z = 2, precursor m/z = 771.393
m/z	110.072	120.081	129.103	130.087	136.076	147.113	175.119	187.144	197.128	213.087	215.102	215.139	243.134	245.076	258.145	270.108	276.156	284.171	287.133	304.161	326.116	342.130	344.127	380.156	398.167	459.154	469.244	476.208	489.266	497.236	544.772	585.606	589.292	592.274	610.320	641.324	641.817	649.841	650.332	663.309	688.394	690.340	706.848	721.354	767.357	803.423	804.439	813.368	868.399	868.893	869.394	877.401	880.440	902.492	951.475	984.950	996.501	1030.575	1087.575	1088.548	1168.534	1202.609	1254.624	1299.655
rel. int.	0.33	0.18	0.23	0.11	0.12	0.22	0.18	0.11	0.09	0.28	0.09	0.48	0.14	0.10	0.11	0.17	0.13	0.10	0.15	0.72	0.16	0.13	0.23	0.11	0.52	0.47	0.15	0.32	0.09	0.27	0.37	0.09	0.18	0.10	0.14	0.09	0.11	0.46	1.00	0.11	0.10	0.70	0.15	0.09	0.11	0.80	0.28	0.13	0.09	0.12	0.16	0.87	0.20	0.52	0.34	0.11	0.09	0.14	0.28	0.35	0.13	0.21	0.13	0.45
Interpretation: ELPDGQVITIGN[Deamidated]ER, 99%
Modifications: deamidation on N12 | Molecular formula: C65H108N18O25 | Monoisotopic mass: 1540.7733 Da | Backbone bonds with an ion: 10 of 13 | Measured neutral mass: 1540.771 Da
Interpreted peaks:
y1: 175.12
int PD: 213.09
a2: 215.14
b2: 243.13
int N[Deamidated]E: 245.08
int PDG: 270.11
y2-NH3: 287.13
y2: 304.16
int PDGQ: 398.17
y4: 476.21
int PDGQV: 497.24
y5: 589.29
int PDGQVI: 610.32
y12-H2O++: 641.32
y12-NH3++: 641.82
y12++: 650.33
y6: 690.34
b7-H2O: 721.35
y7: 803.42
y8: 902.49
y10: 1087.58
y11: 1202.61
y12: 1299.66

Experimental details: Organism(s): Homo sapiens. Experimental condition: run type: fraction series; strain: Hep3B; material: cells; health: hepatocellular carcinoma; method: Q Exactive, data-dependent LC-MS/MS; fraction: fraction 21. Acquired with HCD fragmentation.